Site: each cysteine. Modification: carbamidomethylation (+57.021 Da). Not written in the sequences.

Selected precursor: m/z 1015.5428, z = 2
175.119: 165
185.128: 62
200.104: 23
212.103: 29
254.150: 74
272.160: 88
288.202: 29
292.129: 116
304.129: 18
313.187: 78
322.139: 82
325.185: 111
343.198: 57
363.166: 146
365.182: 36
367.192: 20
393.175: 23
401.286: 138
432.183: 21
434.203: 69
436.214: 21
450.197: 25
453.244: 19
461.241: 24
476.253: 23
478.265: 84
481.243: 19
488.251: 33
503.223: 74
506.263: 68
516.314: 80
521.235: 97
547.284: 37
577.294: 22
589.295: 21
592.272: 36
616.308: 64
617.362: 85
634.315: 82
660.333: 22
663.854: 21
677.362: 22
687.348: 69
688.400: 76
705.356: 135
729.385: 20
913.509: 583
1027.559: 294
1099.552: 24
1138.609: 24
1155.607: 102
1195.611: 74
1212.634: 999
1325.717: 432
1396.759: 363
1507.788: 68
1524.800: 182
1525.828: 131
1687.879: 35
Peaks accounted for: 175.119 -> y1 +R; 288.202 -> y2 +I; 401.286 -> y3 +L; 516.314 -> y4 +D; 617.362 -> y5 +T; 688.400 -> y6 +A; 913.509 -> y8 +PQ; 1027.559 -> y9 +N; 1155.607 -> y10 +Q; 1212.634 -> y11 +G; 1325.717 -> y12 +I; 1396.759 -> y13 +A; 1524.800 -> y14 +Q; 1687.879 -> y15 +Y; 185.128 -> b2 +LA; 272.160 -> b3 +S; 343.198 -> b4 +A; 506.263 -> b5 +Y; 634.315 -> b6 +Q; 705.356 -> b7 +A; 1195.611 -> y11-NH3; 1507.788 -> y14-NH3; 254.150 -> b3-H2O; 325.185 -> b4-H2O; 488.251 -> b5-H2O; 616.308 -> b6-H2O; 687.348 -> b7-H2O; 1099.552 -> b11-H2O; 478.265 -> a5; 677.362 -> a7; 200.104 -> internal-QA; 212.103 -> internal-NP; 292.129 -> internal-YQ; 304.129 -> internal-SAY-H2O; 313.187 -> internal-QAI; 322.139 -> internal-SAY; 363.166 -> internal-AYQ; 393.175 -> internal-ASAY; 434.203 -> internal-AYQA; 450.197 -> internal-SAYQ; 476.253 -> internal-YQAI
Leading candidate: LASAYQAIGQNPQATDLIR
Conf.: very likely
Other possibilities: none found
PTMs: none
Molecular formula: C88H144N26O29
Backbone bonds with an ion: 16 of 18
From protein: Soluble lytic murein transglycosylase SdpA (sdpA, A0A0H3C7P1)
Position in protein: 159-177
Taxon: Caulobacter vibrioides
Precursor neutral mass: 2029.071 Da

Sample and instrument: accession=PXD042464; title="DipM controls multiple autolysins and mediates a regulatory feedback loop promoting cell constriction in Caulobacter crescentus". Species: Caulobacter vibrioides. Experimental condition: strain: NA1000 derivative; material: cells; extract: anti-FLAG co-immunoprecipitation after formaldehyde crosslinking. Cleavage enzyme: trypsin. Instrument: Q Exactive Plus; fragmentation: HCD.